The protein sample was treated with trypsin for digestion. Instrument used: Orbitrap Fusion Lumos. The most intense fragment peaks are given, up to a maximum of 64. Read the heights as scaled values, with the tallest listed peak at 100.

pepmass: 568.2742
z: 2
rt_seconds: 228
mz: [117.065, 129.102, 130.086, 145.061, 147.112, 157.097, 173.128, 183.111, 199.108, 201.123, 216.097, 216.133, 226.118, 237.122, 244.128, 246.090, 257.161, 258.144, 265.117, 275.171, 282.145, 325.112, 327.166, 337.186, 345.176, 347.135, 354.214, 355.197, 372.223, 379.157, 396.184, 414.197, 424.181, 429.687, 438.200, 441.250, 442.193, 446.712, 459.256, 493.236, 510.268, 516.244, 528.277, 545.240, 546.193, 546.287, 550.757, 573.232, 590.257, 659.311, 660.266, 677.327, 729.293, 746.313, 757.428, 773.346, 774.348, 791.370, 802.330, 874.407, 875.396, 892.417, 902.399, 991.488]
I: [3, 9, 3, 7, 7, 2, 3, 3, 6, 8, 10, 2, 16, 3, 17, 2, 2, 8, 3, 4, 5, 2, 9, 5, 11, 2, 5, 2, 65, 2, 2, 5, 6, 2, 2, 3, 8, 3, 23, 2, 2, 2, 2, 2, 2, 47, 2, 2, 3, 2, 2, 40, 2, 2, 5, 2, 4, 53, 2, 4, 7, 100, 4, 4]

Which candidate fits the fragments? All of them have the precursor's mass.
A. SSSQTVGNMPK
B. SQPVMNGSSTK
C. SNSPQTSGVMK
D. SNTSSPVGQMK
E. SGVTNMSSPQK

Pick E, SGVTNMSSPQK. Compare the matched b and y ions: 1 for A, 2 for B, 1 for C, 1 for D and 15 for E.

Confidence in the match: confident
Assigned peaks: 147.112 (y(1) +K) | 275.171 (y(2) +Q) | 372.223 (y(3) +P) | 459.256 (y(4) +S) | 546.287 (y(5) +S) | 677.327 (y(6) +M) | 791.370 (y(7) +N) | 396.184 (y(7)++) | 892.417 (y(8) +T) | 446.712 (y(8)++) | 991.488 (y(9) +V) | 145.061 (b(2) +SG) | 244.128 (b(3) +V) | 345.176 (b(4) +T) | 590.257 (b(6) +NM) | 129.102 (y(1)-H2O) | 130.086 (y(1)-NH3) | 257.161 (y(2)-H2O) | 258.144 (y(2)-NH3) | 354.214 (y(3)-H2O) | 355.197 (y(3)-NH3) | 528.277 (y(5)-H2O) | 659.311 (y(6)-H2O) | 774.348 (y(7)-NH3) | 874.407 (y(8)-H2O) | 875.396 (y(8)-NH3) | 438.200 (y(8)-NH3++) | 516.244 (y(10)-NH3++) | 226.118 (b(3)-H2O) | 327.166 (b(4)-H2O) | 442.193 (b(5)-NH3) | 573.232 (b(6)-NH3) | 660.266 (b(7)-NH3) | 746.313 (b(8)-H2O) | 117.065 (a(2)) | 216.133 (a(3)) | 157.097 (int. GV) | 173.128 (int. VT-CO) | 183.111 (int. VT-H2O) | 201.123 (int. VT) | 216.097 (int. TN) | 246.090 (int. NM) | 347.135 (int. TNM)